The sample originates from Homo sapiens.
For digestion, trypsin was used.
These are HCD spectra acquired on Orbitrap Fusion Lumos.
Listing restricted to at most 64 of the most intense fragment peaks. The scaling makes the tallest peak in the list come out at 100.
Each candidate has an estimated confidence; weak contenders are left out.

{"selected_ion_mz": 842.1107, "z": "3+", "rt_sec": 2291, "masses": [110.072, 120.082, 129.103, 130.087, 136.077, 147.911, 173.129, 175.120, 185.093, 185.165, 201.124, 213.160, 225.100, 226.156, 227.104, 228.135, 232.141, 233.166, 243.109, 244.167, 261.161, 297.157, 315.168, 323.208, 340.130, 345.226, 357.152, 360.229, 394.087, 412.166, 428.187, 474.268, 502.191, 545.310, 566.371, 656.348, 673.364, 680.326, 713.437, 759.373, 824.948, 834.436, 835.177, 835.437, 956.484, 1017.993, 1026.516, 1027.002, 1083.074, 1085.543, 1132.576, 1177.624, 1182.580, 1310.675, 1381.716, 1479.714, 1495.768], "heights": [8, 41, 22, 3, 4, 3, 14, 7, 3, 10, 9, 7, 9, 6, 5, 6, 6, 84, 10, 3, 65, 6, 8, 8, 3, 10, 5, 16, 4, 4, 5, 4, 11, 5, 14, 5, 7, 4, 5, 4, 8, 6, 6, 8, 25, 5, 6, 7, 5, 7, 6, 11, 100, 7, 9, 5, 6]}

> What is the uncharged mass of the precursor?
First m/z − 1.00728, then × 3: 2523.310 Da.

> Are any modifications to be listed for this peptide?
No, none to report.

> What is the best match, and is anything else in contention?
{"FIVLNSLNQNAKPEGPEQAELGR": "confident, 99%"}

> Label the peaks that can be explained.
120.082: immonium F
173.129: internal SL-CO
175.120: y1
185.165: internal IV-CO
201.124: internal SL
213.160: internal IV
226.156: internal KP
227.104: internal PE
228.135: internal LN
232.141: y2
233.166: a2
243.109: internal NQ
261.161: b2
297.157: internal LNS-H2O
315.168: internal LNS
345.226: y3
357.152: internal NQN
360.229: b3
474.268: y4
545.310: y5
673.364: y6
956.484: y9
1017.993: y19-NH3 2+
1026.516: y19 2+
1182.580: y11
1310.675: y12
1381.716: y13
1495.768: y14

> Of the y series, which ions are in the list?
y1, y2, y3, y4, y5, y6, y9, y11, y12, y13, y14 and y19.